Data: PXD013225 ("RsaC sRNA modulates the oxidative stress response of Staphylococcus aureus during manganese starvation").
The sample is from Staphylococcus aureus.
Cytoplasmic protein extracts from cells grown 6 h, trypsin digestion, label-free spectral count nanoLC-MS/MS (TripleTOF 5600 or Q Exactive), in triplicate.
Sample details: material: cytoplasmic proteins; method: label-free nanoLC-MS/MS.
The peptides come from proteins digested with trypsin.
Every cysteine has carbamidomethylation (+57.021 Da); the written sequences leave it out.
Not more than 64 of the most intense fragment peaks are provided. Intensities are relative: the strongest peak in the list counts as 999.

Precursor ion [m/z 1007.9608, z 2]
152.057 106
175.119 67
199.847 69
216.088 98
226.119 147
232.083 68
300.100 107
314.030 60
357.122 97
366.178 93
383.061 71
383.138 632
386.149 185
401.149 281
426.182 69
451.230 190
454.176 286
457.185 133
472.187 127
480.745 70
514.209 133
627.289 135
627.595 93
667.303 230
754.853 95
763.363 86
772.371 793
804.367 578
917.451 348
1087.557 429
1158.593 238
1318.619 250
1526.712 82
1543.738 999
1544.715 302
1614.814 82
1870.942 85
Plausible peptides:
#1 (-17.03)-QGMTAPQCAGIIHTDFER [0.99]
Molecular formula: C85H131N25O28S2; Calculated mass: 2013.9037 Da; Precursor error: +1.7 ppm; Bond coverage: 11 of 17; Residues whose order the peaks leave open: Q1-M3, P6-Q7, G10-I11, T14-D15, F16-E17
Assigned peaks: y1 175.119, y3 451.230, y5 667.303, y6 804.367, y7 917.451, y9 1087.557, y10 1158.593, y11 1318.619, y13 1543.738, y13++ 772.371, b3 300.100, b4 401.149, b5 472.187, y13-NH3 1526.712, y13-H2O++ 763.363, b4-H2O 383.138, b5-H2O 454.176, PQ internal 226.119, PQC internal 386.149, APQC internal 457.185, PQCAG internal 514.209, PQCAGI internal 627.289